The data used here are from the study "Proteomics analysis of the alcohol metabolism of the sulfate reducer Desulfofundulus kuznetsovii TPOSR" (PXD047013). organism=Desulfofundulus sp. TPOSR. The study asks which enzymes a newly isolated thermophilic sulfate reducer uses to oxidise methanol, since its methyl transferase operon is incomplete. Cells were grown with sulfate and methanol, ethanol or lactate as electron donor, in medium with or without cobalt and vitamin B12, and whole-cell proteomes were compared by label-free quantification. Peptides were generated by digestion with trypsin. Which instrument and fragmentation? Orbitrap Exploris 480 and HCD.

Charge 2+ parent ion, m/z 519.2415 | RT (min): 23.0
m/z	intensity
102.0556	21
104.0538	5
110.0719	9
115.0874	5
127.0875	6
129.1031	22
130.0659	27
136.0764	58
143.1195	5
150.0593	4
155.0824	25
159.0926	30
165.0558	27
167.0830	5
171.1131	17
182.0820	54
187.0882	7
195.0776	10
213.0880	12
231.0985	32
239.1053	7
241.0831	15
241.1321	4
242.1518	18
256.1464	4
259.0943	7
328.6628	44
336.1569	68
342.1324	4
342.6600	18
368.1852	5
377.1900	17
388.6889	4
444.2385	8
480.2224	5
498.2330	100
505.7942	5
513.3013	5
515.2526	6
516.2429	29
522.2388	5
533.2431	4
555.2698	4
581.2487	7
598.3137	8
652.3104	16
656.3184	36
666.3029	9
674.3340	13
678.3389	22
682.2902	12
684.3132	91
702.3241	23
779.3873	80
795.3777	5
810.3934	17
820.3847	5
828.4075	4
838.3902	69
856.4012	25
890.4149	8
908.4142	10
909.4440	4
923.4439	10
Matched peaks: 182.08 y1+; 239.11 y2+; 336.16 y3+; 522.24 y4+; 678.34 y5+; 779.39 y6+; 259.09 b2+; 516.24 b4+; 702.32 b5+; 856.40 b7+; 890.41 y7-H2O+; 241.08 b2-H2O+; 342.13 b3-H2O+; 498.23 b4-H2O+; 684.31 b5-H2O+; 342.66 b5-H2O++; 838.39 b7-H2O+; 102.06 a1+; 231.10 a2+; 828.41 a7+; 127.09 int PG-CO; 155.08 int PG; 444.24 int TRW; 136.08 imm(Y); 159.09 imm(W)
First choice: EETRWPGY 0.99
Calculated mass: 1036.4614 Da
Explained intensity: 65%
Bond coverage: 6 of 7
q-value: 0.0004
Neutral mass: 1036.468 Da
Peptide ends: one end was not made by the enzyme
Stretches of unproven order: none